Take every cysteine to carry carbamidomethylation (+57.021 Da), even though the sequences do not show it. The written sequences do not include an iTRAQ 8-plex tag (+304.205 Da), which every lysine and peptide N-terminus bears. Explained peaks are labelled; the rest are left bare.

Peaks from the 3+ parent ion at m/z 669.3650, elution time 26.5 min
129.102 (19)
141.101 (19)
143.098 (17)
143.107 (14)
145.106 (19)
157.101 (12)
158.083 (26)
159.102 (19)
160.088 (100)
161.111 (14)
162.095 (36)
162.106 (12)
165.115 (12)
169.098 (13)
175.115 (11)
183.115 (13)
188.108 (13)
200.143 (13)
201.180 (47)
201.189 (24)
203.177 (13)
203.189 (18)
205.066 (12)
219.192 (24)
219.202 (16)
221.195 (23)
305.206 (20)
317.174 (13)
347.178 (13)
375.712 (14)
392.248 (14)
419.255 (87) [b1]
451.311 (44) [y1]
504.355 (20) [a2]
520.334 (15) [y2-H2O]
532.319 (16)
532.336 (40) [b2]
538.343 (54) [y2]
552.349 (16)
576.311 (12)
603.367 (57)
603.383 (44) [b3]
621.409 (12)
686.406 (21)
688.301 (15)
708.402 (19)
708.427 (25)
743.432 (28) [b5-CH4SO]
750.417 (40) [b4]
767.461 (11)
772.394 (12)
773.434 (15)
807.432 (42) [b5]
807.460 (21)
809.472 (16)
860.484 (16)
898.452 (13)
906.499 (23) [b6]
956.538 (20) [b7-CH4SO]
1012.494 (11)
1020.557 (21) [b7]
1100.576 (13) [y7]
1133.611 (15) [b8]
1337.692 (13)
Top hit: NLAM[Oxidation]GVNLTSM[Oxidation]SK - firm
Theoretical neutral mass: 2005.0798 Da | Cleavages seen: 10 of 12 | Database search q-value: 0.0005 | Source protein: Proliferating cell nuclear antigen (Pcna, P17918) | Position in protein: 65-77 | Organism: Mus musculus | Residues whose order the peaks leave open: T9-M11

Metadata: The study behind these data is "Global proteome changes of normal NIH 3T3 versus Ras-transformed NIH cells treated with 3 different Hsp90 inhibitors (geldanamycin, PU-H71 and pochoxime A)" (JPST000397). The sample originates from Mus musculus. Recorded for this sample: material: cultured fibroblast cells; time: 24 h treatment; medium: DMEM with 10% fetal bovine serum; mixed in run: normal NIH-3T3 and Ras-transformed NIH-3T3 cells treated with vehicle (DMSO), geldanamycin, PU-H71 or pochoxime A. The protease here was trypsin. Which instrument? TripleTOF 5600.